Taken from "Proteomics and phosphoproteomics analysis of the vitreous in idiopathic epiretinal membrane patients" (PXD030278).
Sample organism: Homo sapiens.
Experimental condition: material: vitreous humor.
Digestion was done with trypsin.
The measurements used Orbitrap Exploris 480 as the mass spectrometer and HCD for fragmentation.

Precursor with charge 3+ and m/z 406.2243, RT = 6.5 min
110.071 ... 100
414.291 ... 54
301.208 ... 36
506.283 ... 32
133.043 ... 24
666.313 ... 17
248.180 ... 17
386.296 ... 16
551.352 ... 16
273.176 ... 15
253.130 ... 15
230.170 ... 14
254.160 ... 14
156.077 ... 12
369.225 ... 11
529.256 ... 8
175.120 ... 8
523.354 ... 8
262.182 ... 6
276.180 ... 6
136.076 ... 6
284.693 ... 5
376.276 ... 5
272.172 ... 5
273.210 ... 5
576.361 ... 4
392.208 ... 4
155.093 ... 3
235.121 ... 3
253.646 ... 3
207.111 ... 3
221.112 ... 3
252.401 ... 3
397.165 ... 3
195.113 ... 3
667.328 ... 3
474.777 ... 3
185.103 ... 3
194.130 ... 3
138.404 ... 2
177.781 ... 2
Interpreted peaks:
  156.077 y1
  253.130 y2
  506.283 y4
  253.646 y4(2+)
  666.313 y5
  301.208 b1
  414.291 b2
  551.352 b3
  276.180 b3(2+)
  235.121 y2-18
  392.208 y3-17
  273.210 a1
  386.296 a2
  523.354 a3
  254.160 internal-PR
  110.071 imm H
  133.043 imm C(cam)
  230.170 tag ion
Interpretation: [TMT6plex]-AIHC[Carbamidomethyl]PRPH
Posterior probability: 99%
PTMs: a TMT 6/10/11-plex tag on the N-terminus and carbamidomethylation on C4
Theoretical neutral mass: 1215.6498 Da
Mass error: +1.1 ppm
Intensity explained: 75%
Bond coverage: 6 of 7
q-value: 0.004
Stretches of unproven order: P5-R6